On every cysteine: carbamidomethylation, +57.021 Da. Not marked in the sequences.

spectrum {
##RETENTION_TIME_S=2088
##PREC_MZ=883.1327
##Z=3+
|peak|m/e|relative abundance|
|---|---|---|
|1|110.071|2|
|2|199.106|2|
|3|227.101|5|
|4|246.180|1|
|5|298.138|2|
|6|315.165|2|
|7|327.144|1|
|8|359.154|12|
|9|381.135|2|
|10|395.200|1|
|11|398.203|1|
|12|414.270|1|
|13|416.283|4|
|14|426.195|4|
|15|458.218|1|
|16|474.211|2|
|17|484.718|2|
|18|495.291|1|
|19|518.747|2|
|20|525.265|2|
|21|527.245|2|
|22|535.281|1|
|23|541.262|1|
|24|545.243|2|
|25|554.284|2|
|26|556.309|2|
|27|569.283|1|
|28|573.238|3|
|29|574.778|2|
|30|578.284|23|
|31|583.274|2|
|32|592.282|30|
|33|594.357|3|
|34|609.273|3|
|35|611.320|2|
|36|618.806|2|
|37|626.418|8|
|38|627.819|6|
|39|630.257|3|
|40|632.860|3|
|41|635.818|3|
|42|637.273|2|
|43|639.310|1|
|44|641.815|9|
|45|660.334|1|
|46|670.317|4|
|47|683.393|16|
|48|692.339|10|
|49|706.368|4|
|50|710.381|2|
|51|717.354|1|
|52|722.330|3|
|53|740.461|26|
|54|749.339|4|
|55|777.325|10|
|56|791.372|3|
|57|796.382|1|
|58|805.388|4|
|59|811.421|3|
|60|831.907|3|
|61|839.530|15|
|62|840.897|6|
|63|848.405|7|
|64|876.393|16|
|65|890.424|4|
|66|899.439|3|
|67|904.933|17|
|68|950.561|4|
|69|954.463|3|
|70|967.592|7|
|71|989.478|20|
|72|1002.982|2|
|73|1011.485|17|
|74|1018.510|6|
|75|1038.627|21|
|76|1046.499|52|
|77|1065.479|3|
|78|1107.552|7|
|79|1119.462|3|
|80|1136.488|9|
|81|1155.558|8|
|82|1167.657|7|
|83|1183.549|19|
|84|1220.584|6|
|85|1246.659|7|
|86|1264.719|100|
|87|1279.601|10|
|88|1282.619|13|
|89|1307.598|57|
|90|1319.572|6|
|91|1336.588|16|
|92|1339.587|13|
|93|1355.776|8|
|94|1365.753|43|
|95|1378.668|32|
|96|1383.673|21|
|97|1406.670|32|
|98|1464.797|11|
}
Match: FSGGSHGFVIGHVTPEAQVGGPIGLVK
ID confidence: confident, 99%
Elemental formula: C121H187N33O34 | Calculated monoisotopic mass: 2646.3918 Da | Explained intensity: 62%
Annotation:
m/z 246.180: y2 +VK
m/z 416.283: y4 +GL
m/z 626.418: y6 +PI
m/z 740.461: y8 +GG
m/z 839.530: y9 +V
m/z 967.592: y10 +Q
m/z 1038.627: y11 +A
m/z 1167.657: y12 +E
m/z 1264.719: y13 +P
m/z 632.860: y13++
m/z 1365.753: y14 +T
m/z 683.393: y14++
m/z 573.238: b6
m/z 630.257: b7 +G
m/z 777.325: b8 +F
m/z 876.393: b9 +V
m/z 989.478: b10 +I
m/z 1046.499: b11 +G
m/z 1183.549: b12 +H
m/z 592.282: b12++
m/z 1282.619: b13 +V
m/z 641.815: b13++
m/z 1383.673: b14 +T
m/z 692.339: b14++
m/z 805.388: b16++ +PE
m/z 840.897: b17++ +A
m/z 904.933: b18++ +Q
m/z 954.463: b19++ +V
m/z 1011.485: b21++ +GG
m/z 950.561: y10-NH3
m/z 583.274: b12-H2O++
m/z 796.382: b16-H2O++
m/z 831.907: b17-H2O++
m/z 1002.982: b21-NH3++
m/z 1107.552: b23-H2O++
m/z 545.243: a6
m/z 1018.510: a11
m/z 1155.558: a12
m/z 199.106: internal-TP
m/z 227.101: internal-PE
m/z 298.138: internal-PEA
m/z 395.200: internal-GHVT
m/z 426.195: internal-PEAQ
m/z 525.265: internal-PEAQV
m/z 110.071: imm. H

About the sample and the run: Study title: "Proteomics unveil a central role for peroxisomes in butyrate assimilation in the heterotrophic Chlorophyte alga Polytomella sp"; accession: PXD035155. This one is from Polytomella sp. SAG 198.80. Sample conditions: strain: SAG 198.80; material: cells; medium: HAP medium with acetate (1 gC/L); time: exponential growth phase. Proteolysis was carried out with trypsin. Data were collected on Q Exactive HF.